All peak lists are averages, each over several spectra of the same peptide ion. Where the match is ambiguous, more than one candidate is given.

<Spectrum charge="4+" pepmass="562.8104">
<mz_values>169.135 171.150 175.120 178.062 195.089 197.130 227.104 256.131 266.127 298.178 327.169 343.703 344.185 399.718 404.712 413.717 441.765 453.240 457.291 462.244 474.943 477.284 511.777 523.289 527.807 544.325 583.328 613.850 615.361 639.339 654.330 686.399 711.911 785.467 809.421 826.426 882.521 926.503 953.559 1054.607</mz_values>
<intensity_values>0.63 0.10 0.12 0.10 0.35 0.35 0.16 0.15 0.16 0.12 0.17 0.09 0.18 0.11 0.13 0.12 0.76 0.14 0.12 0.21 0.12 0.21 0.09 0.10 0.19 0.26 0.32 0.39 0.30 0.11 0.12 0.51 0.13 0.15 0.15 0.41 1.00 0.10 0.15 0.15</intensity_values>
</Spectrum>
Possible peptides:
- GHAKPYTAPVTATAPVAASGPKR (very strong)
PTMs: none | Calculated monoisotopic mass: 2247.2124 Da | Backbone bonds with an ion: 14 of 22
Ions assigned:
- y1, 175.120
- y4, 457.291
- y5, 544.325
- y6, 615.361
- y7, 686.399
- y7 2+, 343.703
- y8, 785.467
- y9, 882.521
- y9 2+, 441.765
- y10, 953.559
- y10 2+, 477.284
- y11, 1054.607
- y11 2+, 527.807
- y13 2+, 613.850
- y15 2+, 711.911
- y15 3+, 474.943
- b2, 195.089
- b3, 266.127
- b8, 826.426
- b8 2+, 413.717
- b9 2+, 462.244
- b10 2+, 511.777
- b8-H2O 2+, 404.712
- b9-H2O 2+, 453.240
- b13-H2O 2+, 639.339
- internal-PV-CO, 169.135
- internal-PV, 197.130
- internal-PVT, 298.178

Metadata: The origin of the sample is Escherichia coli. The fragmentation method was HCD.